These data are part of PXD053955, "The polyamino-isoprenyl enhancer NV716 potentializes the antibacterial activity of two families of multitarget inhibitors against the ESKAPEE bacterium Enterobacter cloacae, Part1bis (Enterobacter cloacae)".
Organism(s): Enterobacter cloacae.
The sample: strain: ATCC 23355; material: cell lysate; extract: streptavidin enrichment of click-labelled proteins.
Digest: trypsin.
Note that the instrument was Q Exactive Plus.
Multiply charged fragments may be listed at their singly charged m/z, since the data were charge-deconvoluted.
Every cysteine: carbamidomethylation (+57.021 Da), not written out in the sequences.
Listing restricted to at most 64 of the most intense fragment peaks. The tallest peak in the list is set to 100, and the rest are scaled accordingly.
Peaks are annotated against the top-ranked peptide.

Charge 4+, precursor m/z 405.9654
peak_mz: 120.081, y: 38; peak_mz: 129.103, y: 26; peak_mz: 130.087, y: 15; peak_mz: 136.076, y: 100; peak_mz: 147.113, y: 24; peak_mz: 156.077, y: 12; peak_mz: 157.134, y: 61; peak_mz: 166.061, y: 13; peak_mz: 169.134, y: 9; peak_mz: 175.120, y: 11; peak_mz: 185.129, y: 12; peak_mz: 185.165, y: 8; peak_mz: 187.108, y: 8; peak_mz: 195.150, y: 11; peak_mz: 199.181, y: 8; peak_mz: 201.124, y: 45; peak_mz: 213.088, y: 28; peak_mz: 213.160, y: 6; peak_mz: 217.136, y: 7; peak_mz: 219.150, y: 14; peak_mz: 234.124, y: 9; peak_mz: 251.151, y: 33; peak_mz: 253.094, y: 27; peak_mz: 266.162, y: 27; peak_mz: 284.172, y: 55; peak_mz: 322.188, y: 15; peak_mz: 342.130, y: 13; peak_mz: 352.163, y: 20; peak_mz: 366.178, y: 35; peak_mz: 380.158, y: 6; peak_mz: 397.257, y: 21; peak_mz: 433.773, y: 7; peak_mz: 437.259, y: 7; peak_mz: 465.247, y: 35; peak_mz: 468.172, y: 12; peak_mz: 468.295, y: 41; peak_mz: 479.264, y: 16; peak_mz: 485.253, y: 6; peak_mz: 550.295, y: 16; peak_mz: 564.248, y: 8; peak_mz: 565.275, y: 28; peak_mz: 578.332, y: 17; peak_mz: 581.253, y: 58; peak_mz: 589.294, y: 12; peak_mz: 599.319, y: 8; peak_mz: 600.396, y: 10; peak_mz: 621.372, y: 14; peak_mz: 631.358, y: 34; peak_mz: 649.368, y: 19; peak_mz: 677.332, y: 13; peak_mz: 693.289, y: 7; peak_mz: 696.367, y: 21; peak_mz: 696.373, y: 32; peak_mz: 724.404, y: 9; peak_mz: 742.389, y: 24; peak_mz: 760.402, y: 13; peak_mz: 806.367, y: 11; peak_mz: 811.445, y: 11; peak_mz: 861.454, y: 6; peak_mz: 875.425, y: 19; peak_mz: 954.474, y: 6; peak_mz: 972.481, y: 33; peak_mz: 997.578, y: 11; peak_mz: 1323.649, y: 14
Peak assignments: 129.103 = y1-18, 130.087 = y1-17, 136.076 = immonium Y, 147.113 = y1, 157.134 = a2, 185.129 = b2, 266.162 = y2-18, 284.172 = y2, 322.188 = internal-AIH, 342.130 = internal-PDE, 352.163 = internal-HDV, 366.178 = internal-IHD, 397.257 = y3, 465.247 = internal-IHDV, 468.295 = y4, 479.264 = internal-LIHD, 485.253 = internal-YAIH, 550.295 = b5, 621.372 = a6, 631.358 = y5, 649.368 = b6, 742.389 = y6-18, 760.402 = y6, 861.454 = b8, 875.425 = y7, 954.474 = y8-18, 972.481 = y8
Leading candidate: ALIHDVPDEYAIHK [confident]
Modifications: none
Explained intensity: 55%
Backbone bonds with an ion: 10 of 13
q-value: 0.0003
Measured neutral mass: 1619.832 Da